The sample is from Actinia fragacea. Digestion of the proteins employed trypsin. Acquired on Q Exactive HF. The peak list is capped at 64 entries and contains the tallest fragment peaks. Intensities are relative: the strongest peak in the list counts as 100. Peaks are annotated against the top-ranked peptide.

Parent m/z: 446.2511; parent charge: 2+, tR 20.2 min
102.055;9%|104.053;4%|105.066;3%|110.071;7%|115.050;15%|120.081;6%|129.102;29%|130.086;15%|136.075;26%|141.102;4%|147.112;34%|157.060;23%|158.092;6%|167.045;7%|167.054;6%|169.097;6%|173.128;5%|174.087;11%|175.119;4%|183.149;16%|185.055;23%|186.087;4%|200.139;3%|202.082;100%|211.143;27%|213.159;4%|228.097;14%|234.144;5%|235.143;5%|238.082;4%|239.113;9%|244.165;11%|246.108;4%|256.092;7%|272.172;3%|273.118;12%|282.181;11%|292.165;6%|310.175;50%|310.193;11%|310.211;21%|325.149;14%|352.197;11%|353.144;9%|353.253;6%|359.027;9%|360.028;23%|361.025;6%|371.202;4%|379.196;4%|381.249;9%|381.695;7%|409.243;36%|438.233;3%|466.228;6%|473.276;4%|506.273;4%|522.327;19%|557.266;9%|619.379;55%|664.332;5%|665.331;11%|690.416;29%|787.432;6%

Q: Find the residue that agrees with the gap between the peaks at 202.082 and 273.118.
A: Gap of 71.036 observed, consistent with residue mass 71.037 for alanine (A).

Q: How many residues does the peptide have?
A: A total of 8 residues.

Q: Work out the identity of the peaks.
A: y1-H2O at 129.10, y1-NH3 at 130.09, imm Y at 136.08, AP-CO internal at 141.10, y1 at 147.11, NA-CO internal at 158.09, AP internal at 169.10, a2 at 174.09, PI-CO internal at 183.15, b2-NH3 at 185.06, NA internal at 186.09, b2 at 202.08, PI internal at 211.14, IV internal at 213.16, b3-NH3 at 256.09, b3 at 273.12, API internal at 282.18, y2-H2O at 292.17, y2 at 310.18, y5++ at 310.19, PIV internal at 310.21, b4-NH3 at 353.14, APIV internal at 381.25, y3 at 409.24, b5-NH3 at 466.23, PIVY internal at 473.28, y4 at 522.33, y5 at 619.38, y6 at 690.42, y7-NH3 at 787.43

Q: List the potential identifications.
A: SNAPIVYK (99%)

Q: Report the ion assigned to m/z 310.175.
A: The m/z 310.175 peak is y2, meaning the last 2 residues (YK), charge 1+.

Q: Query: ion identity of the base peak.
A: m/z 202.082 = b2; the first 2 residues (SN), charge 1+.